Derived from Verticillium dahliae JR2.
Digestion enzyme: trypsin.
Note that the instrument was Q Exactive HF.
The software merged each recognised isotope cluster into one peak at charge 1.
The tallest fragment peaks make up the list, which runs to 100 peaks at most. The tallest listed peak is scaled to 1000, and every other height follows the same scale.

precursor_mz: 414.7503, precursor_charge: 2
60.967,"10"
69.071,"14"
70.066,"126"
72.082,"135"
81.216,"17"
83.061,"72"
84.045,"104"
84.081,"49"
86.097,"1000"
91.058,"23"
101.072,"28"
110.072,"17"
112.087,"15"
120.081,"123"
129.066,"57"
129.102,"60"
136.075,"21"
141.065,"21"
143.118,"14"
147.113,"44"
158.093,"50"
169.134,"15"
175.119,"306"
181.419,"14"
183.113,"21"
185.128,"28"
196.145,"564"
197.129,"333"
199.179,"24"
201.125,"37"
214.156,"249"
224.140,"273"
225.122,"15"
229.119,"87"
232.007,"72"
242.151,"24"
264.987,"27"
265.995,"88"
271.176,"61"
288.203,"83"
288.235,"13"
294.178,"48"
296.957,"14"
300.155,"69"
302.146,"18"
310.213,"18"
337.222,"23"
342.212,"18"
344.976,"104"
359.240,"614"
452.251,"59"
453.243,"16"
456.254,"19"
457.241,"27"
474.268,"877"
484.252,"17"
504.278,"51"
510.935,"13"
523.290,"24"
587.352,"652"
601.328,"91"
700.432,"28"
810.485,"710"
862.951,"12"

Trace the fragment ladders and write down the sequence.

The precursor sits at m/z 414.7503 with charge 2+, so the neutral mass is 827.486 Da.

The y ions, taken from the C-terminus, build up from water plus a proton (19.018):
y1 175.119: +156.101 = R
y2 288.203: +113.084 = L/I
y3 359.240: +71.037 = A
y4 474.268: +115.028 = D
y5 587.352: +113.084 = L/I
y6 700.432: +113.080 = L/I
Subtract the last y ion from the whole peptide (MH+): 128.06 = Q

The peptide comes out as QLIDALR, calculated mass 827.487 Da. The ladders do not distinguish L from I.

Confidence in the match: 0.99
Assigned peaks: 86.097 (imm. L/I); 474.268 (y4); 587.352 (y5); 359.240 (y3); 175.119 (y1); 224.140 (b2-H2O); 214.156 (a2); 84.045 (imm. Q-NH3); 229.119 (internal ID); 288.203 (y2); 300.155 (internal IDA); 271.176 (y2-NH3); 452.251 (b4-H2O); 158.093 (y1-NH3); 294.178 (y5^2); 201.125 (internal ID-CO); 101.072 (a1); 700.432 (y6); 185.128 (internal AL); 457.241 (y4-NH3); 523.290 (b5-H2O); 242.151 (b2); 337.222 (b3-H2O); 456.254 (y4-H2O); 342.212 (y3-NH3); 225.122 (b2-NH3); 112.087 (imm. R-NH3)